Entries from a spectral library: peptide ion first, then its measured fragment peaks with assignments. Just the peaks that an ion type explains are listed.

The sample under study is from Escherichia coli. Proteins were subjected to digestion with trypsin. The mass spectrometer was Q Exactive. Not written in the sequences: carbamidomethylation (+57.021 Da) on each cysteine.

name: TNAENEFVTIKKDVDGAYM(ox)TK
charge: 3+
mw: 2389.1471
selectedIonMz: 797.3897
m/z	norm. int.	Ion
186.088	0.09	int(NA)
188.103	0.07	a_2
199.071	0.05	b_2-NH3
201.087	0.05	int(AE)
216.098	1.00	b_2
244.094	0.10	int(EN)
248.161	0.07	y_2
269.122	0.07	b_3-H2O
270.108	0.09	b_3-NH3
287.135	0.34	b_3
315.128	0.08	int(NAE)
391.163	0.09	int(NEF)
395.195	0.07	y_3
399.152	0.08	b_4-NH3
686.322	0.28	y_6
737.352	0.06	y_7-CH4SO
743.386	0.09	y_13 2+
801.345	0.10	y_7
866.454	0.22	y_15 2+
951.442	0.07	y_9-CH4SO
955.996	0.07	y_17-CH4SO 2+
956.500	0.11	y_17-CH4SO 2+ isotope
979.492	0.07	y_17-NH3 2+
987.992	0.07	y_17 2+
1015.436	0.08	y_9
1052.522	0.19	y_18 2+
1056.044	0.08	y_19-CH4SO 2+
1079.522	0.07	y_19-NH3 2+
1088.037	0.18	y_19 2+
1088.536	0.44	y_19 2+ isotope
1143.537	0.11	y_10
1485.768	0.08	y_13
$$$$
P(correct): 99%